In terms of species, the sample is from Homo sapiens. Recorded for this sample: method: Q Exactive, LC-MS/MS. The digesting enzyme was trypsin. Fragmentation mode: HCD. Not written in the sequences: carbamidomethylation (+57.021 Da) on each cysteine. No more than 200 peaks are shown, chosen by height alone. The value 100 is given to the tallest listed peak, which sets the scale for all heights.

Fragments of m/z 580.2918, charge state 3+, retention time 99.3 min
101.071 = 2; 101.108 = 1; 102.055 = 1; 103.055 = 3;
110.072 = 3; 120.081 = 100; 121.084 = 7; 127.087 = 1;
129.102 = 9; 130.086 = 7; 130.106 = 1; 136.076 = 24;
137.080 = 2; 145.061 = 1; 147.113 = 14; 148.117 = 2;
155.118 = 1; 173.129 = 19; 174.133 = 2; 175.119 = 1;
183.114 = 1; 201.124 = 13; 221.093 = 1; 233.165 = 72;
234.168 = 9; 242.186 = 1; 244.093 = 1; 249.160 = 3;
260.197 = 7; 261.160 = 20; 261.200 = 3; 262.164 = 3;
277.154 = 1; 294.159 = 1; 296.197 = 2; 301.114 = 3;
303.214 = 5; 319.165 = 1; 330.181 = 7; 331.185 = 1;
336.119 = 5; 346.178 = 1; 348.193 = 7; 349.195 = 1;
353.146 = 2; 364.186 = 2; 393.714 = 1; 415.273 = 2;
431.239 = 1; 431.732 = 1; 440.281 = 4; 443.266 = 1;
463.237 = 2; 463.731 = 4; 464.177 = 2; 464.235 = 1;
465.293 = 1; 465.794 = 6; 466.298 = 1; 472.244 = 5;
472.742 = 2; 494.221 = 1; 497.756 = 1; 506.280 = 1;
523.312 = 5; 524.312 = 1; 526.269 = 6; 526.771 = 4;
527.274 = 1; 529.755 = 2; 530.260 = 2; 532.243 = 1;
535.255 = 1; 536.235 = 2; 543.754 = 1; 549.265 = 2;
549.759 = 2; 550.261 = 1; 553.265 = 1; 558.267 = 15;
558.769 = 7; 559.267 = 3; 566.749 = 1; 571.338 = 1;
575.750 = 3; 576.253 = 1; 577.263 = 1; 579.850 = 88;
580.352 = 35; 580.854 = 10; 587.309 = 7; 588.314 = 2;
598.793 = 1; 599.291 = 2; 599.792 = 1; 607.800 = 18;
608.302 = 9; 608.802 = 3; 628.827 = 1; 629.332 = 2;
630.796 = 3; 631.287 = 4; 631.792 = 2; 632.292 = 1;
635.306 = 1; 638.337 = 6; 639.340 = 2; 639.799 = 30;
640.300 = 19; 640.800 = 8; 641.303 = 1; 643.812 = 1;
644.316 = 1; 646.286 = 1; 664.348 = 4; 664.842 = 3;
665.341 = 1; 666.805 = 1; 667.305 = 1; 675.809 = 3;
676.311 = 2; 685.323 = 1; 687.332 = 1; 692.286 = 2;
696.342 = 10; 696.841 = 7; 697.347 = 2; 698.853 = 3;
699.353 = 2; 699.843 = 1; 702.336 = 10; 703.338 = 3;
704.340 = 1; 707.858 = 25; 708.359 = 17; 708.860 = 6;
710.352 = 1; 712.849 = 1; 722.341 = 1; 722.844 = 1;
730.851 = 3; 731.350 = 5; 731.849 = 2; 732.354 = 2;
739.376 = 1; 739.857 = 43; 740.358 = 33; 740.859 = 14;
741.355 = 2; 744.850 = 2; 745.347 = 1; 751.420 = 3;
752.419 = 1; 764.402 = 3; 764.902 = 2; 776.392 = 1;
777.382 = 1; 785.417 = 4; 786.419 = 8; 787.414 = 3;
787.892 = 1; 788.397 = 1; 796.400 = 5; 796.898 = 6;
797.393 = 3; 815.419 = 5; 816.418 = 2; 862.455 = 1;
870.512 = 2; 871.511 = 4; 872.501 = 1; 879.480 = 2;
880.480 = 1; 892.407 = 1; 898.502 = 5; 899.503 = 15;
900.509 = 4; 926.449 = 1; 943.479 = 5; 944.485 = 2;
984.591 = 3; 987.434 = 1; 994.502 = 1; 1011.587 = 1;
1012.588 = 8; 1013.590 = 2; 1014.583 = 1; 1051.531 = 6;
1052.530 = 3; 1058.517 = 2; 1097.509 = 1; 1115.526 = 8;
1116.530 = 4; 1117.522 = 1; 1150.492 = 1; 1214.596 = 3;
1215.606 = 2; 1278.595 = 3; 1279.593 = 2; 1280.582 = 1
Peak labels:
147.113 y1
303.214 y2
587.309 y4
294.159 y4++
702.336 y5
815.419 y6
943.479 y7
472.244 y7++
529.755 y8++
1115.526 y9
558.267 y9++
1278.595 y10
639.799 y10++
696.342 y11++
739.857 y12++
261.160 b2
348.193 b3
129.102 y1-H2O
130.086 y1-NH3
523.312 y4-CH4SO
638.337 y5-CH4SO
751.420 y6-CH4SO
879.480 y7-CH4SO
926.449 y7-NH3
463.237 y7-H2O++
463.731 y7-NH3++
994.502 y8-CH4SO
497.756 y8-CH4SO++
1051.531 y9-CH4SO
1097.509 y9-H2O
526.269 y9-CH4SO++
549.265 y9-H2O++
549.759 y9-NH3++
1214.596 y10-CH4SO
607.800 y10-CH4SO++
630.796 y10-H2O++
631.287 y10-NH3++
687.332 y11-H2O++
707.858 y12-CH4SO++
730.851 y12-H2O++
731.350 y12-NH3++
787.892 y13-NH3++
330.181 b3-H2O
443.266 b4-H2O
233.165 a2
173.129 int(LS-CO)
183.114 int(LS-H2O)
201.124 int(LS)
221.093 int(YG)
244.093 int(DQ)
249.160 int(LY-CO)
277.154 int(LY)
301.114 int(GDQ)
336.119 int(YGD)
346.178 int(SLY-H2O)
364.186 int(SLY)
464.177 int(YGDQ)
101.071 immonium Q
101.108 immonium K
110.072 immonium H
120.081 immonium F
136.076 immonium Y
121.084 immonium F 13C
130.106 y1-H2O 13C
137.080 immonium Y 13C
148.117 y1 13C
174.133 int(LS-CO) 13C
234.168 a2 13C
262.164 b2 13C
331.185 b3-H2O 13C
349.195 b3 13C
464.235 y7-NH3++ 13C
472.742 y7++ 13C
524.312 y4-CH4SO 13C
526.771 y9-CH4SO++ 13C
527.274 y9-CH4SO++ 13C2
530.260 y8++ 13C
550.261 y9-NH3++ 13C
558.769 y9++ 13C
559.267 y9++ 13C2
588.314 y4 13C
608.302 y10-CH4SO++ 13C
608.802 y10-CH4SO++ 13C2
631.792 y10-NH3++ 13C
632.292 y10-NH3++ 13C2
639.340 y5-CH4SO 13C
640.300 y10++ 13C
640.800 y10++ 13C2
641.303 y10++ 13C3
696.841 y11++ 13C
697.347 y11++ 13C2
703.338 y5 13C
704.340 y5 13C2
708.359 y12-CH4SO++ 13C
708.860 y12-CH4SO++ 13C2
731.849 y12-NH3++ 13C
732.354 y12-NH3++ 13C2
740.358 y12++ 13C
740.859 y12++ 13C2
741.355 y12++ 13C3
752.419 y6-CH4SO 13C
788.397 y13-NH3++ 13C
816.418 y6 13C
880.480 y7-CH4SO 13C
944.485 y7 13C
1052.530 y9-CH4SO 13C
1116.530 y9 13C
1215.606 y10-CH4SO 13C
1279.593 y10 13C
Leading candidate: FLSLYGDQIDM(+15.99)HRK
Match confidence: 99%
Next best: -
Molecular formula: C77H119N21O23S
Theoretical neutral mass: 1737.8508 Da
Error: +1.6 ppm
Matched intensity: 71%
Cleavages seen: 11 of 13